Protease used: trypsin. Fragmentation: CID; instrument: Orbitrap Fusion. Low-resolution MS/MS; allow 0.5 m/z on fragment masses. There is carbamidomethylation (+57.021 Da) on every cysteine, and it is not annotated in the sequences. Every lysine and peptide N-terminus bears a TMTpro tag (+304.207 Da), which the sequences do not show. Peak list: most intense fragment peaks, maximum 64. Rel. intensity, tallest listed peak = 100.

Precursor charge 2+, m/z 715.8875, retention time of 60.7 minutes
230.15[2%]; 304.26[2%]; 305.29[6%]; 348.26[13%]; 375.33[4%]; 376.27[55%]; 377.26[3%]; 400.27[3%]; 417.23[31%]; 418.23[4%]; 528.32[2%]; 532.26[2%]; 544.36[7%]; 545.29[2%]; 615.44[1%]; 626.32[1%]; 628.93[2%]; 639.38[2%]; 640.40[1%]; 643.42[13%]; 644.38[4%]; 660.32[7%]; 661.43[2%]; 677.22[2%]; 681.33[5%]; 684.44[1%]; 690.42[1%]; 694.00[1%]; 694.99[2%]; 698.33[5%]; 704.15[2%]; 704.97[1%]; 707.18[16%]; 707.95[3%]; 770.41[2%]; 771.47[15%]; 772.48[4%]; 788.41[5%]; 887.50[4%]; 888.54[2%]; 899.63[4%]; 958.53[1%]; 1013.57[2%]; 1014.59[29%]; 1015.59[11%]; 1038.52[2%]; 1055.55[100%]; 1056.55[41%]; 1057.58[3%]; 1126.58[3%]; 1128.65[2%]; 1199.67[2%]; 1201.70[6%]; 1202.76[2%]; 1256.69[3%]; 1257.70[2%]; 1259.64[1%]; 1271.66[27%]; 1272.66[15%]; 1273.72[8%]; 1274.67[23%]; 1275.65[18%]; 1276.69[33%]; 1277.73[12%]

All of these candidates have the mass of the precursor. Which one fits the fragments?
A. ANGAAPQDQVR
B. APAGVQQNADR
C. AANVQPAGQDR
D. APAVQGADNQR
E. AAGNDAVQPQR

D (APAVQGADNQR). Match counts for b and y ions: 4 for A, 7 for B, 10 for C, 16 for D and 7 for E.

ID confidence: 99%
Peak labels:
348.26 → a1
376.27 → b1
377.26 → b1 isotope
400.27 → y3-NH3
417.23 → y3
418.23 → y3 isotope
528.32 → y10^2+
532.26 → y4
544.36 → b3
545.29 → b3 isotope
643.42 → b4
644.38 → b4 isotope
660.32 → y6
661.43 → y6 isotope
707.18 → p-H2O^2+
770.41 → y7-H2O
771.47 → b5
772.48 → b5 isotope
788.41 → y7
887.50 → y8
888.54 → y8 isotope
899.63 → b7
1014.59 → b8
1015.59 → b8 isotope
1038.52 → y10-NH3
1055.55 → y10
1056.55 → y10 isotope
1128.65 → b9
1256.69 → b10
1257.70 → b10 isotope